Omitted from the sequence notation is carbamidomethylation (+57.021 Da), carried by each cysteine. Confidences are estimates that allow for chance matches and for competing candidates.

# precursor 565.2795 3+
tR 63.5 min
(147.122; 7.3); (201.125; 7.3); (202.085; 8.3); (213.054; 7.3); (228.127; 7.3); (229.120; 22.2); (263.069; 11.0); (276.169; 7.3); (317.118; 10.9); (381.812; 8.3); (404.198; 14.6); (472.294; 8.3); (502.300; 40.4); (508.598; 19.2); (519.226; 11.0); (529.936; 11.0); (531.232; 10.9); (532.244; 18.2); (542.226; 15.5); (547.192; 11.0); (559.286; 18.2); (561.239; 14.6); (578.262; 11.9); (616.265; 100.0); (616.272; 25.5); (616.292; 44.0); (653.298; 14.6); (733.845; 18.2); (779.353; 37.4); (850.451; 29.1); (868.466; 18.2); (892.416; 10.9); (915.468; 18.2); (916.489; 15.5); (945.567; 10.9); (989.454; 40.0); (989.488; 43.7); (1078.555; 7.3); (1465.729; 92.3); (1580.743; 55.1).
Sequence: LDSNFKPLYPDCPK
How sure: firm
Competing matches: n/a
Mods: only the fixed ones | Elemental formula: C77H116N18O23S | Theoretical neutral mass: 1692.8181 Da | Error: -0.9 ppm | Explained intensity: 39% | Backbone bonds with an ion: 9 of 13 | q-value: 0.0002 | Protein: Tetraspanin-6 (D915_004328, A0A4E0R873)
Fragment assignments:
y3 404.198
y4 519.226
y5 616.272
y6 779.353
y7 892.416
y8 989.488
y9^2 559.286
y12 1465.729
y13 1580.743
b2 229.120
b9 1078.555
a2 201.125

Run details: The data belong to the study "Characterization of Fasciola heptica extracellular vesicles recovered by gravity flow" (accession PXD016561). Species sampled: Fasciola hepatica. Experimental condition: material: extracellular vesicles from excretory-secretory products; time: adult stage, 5 h culture; extract: gravity flow dialysis isolation. The protease here was trypsin.